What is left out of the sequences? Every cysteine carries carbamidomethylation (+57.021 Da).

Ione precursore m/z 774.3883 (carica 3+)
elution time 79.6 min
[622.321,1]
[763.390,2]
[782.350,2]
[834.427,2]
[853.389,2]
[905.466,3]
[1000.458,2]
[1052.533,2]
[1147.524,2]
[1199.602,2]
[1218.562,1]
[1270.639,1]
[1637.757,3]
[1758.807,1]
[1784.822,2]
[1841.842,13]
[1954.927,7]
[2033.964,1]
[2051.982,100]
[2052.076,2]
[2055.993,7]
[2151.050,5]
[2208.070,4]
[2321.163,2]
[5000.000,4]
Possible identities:
  LGVPLGFGGPHAAFFACAEQFK, confident, 99%
Modified residues: only the fixed ones | Chemical formula: C110H157N27O27S | Precursor error: -1.4 ppm | Explained intensity: 85% | Bonds covered: 13 of 21 | Order not shown by the fragments: G8-A12, A18-K22
Peak labels:
[622.321,1] (y5)
[763.390,2] (unassigned)
[782.350,2] (y6)
[834.427,2] (unassigned)
[853.389,2] (y7)
[905.466,3] (unassigned)
[1000.458,2] (y8)
[1052.533,2] (unassigned)
[1147.524,2] (y9)
[1199.602,2] (unassigned)
[1218.562,1] (y10)
[1270.639,1] (unassigned)
[1637.757,3] (y15)
[1758.807,1] (unassigned)
[1784.822,2] (y16)
[1841.842,13] (y17)
[1954.927,7] (y18)
[2033.964,1] (y19-H2O)
[2051.982,100] (y19)
[2052.076,2] (unassigned)
[2055.993,7] (unassigned)
[2151.050,5] (y20)
[2208.070,4] (y21)
[2321.163,2] (precursor)
[5000.000,4] (unassigned)

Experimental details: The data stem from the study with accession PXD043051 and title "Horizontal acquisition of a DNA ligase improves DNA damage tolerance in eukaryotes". Taxonomy: Adineta vaga. Sample conditions: material: whole animal soluble protein extract. Cleavage enzyme: trypsin. Spectra were acquired on timsTOF Pro.